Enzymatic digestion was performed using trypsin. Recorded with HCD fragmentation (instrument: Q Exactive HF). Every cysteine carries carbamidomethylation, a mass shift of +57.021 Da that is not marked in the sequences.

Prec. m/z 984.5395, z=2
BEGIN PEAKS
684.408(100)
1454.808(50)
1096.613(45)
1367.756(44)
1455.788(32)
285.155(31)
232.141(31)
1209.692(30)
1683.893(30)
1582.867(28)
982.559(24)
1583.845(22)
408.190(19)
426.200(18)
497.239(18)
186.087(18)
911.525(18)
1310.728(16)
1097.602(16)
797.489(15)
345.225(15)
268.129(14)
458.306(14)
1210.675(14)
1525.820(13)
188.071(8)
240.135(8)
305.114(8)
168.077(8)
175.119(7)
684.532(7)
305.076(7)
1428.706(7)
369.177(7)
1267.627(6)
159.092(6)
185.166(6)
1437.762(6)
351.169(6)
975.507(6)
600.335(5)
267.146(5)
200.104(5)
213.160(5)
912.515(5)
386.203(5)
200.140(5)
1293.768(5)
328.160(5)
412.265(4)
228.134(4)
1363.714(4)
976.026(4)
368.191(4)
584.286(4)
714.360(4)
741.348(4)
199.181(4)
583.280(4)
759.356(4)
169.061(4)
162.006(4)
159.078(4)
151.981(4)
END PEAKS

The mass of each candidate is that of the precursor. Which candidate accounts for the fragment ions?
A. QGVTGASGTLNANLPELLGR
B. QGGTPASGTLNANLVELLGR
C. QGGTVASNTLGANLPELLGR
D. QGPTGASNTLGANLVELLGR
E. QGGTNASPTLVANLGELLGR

Answer: A

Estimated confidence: 90%
Interpreted peaks: 159.078 [TG internal], 168.077 [b2-H2O], 169.061 [b2-NH3], 175.119 [y1], 186.087 [b2], 200.140 [LN-CO internal], 228.134 [LN internal], 232.141 [y2], 267.146 [b3-H2O], 268.129 [b3-NH3], 285.155 [b3], 345.225 [y3], 368.191 [b4-H2O], 369.177 [b4-NH3], 386.203 [b4], 426.200 [b5-NH3], 458.306 [y4], 497.239 [b6-NH3], 583.280 [b7-H2O], 684.408 [y6], 741.348 [b9-H2O], 759.356 [b9], 797.489 [y7], 911.525 [y8], 975.507 [precursor-H2O^2], 976.026 [precursor-NH3^2], 982.559 [y9], 1096.613 [y10], 1209.692 [y11], 1267.627 [b14-NH3], 1310.728 [y12], 1363.714 [b15-H2O], 1367.756 [y13], 1437.762 [y14-NH3], 1454.808 [y14], 1525.820 [y15], 1582.867 [y16], 1683.893 [y17]